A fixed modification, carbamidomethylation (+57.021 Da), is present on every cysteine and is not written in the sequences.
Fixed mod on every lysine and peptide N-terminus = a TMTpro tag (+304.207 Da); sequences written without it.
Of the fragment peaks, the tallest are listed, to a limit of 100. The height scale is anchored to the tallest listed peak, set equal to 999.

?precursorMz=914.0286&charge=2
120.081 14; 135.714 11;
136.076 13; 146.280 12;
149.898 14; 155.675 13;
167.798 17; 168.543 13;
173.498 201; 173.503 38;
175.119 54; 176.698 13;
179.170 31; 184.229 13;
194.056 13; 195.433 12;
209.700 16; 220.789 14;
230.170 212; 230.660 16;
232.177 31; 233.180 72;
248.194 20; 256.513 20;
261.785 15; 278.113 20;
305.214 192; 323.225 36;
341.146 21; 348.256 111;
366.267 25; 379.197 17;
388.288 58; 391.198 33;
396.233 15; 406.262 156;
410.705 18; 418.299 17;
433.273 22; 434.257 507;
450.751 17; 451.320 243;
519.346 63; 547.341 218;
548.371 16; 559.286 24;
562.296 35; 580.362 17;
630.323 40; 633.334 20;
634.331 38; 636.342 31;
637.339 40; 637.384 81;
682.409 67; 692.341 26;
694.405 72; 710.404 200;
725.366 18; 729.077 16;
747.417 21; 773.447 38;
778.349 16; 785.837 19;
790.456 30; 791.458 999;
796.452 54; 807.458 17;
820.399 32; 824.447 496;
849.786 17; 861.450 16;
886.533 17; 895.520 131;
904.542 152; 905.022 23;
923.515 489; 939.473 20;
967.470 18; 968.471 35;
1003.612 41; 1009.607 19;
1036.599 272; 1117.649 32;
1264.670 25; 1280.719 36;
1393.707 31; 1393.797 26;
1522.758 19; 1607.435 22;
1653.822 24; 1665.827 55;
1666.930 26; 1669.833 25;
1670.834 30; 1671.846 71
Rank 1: ELYNVLPGGEK, very high, 99%
Modified residues: only the fixed ones
Share of listed intensity explained: 69%
Bond coverage: 10 of 10
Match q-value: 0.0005
Measured neutral mass: 1826.043 Da
Residues the ladder does not order: none
Peaks accounted for: 136.076 imm(Y); 278.113 internal YN; 305.214 cleaved tag; 341.146 internal PGGE; 391.198 internal LYN; 396.233 y5 2+; 406.262 a1; 434.257 b1; 451.320 y1; 519.346 a2; 547.341 b2; 580.362 y2; 637.384 y3; 682.409 a3; 694.405 y4; 710.404 b3; 773.447 y5-H2O; 791.458 y5; 796.452 a4; 824.447 b4; 886.533 y6-H2O; 895.520 a5; 904.542 y6; 905.022 precursor-H2O 2+; 923.515 b5; 1003.612 y7; 1036.599 b6; 1117.649 y8; 1280.719 y9; 1393.797 y10

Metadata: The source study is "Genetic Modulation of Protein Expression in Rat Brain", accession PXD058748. The specimen is from Rattus norvegicus. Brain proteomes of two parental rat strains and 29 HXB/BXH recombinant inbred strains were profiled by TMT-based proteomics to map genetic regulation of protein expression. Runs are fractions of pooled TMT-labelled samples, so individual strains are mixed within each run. Sample details: material: whole brain. Cleavage enzyme: trypsin. Mass spectrometer: Orbitrap Fusion. Fragmentation method: HCD.